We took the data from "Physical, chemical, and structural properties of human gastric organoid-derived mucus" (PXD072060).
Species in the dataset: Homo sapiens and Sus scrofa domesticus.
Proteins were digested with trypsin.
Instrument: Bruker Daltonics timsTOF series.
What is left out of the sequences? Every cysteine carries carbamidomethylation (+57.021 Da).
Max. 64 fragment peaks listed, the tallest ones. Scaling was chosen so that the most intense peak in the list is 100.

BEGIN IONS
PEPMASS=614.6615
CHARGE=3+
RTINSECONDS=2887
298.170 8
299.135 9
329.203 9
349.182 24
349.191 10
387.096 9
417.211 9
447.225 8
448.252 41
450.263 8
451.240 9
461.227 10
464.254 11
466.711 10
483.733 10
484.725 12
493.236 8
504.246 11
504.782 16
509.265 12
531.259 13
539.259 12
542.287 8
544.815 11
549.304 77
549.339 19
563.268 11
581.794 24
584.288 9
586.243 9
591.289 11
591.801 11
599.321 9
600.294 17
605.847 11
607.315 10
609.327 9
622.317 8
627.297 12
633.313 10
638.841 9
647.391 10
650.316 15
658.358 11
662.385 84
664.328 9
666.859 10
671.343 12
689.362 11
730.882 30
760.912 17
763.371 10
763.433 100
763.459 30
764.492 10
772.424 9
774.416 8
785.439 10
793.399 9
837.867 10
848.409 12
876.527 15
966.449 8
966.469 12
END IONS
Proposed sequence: YSLQASSQTLTLTVSSR, 90%
PTMs: none; Elemental formula: C78H132N22O29; Matched intensity: 41%; Cleavages seen: 7 of 16; Measured neutral mass: 1840.963 Da; Residues whose order the peaks leave open: Y1-S6, S7-T9, S15-R17
Interpreted peaks:
349.182	y3+
448.252	y4+
549.304	y5+
622.317	a6+
650.316	b6+
662.385	y6+
666.859	y13-H2O++
730.882	y14-H2O++
763.433	y7+
876.527	y8+
966.449	b9+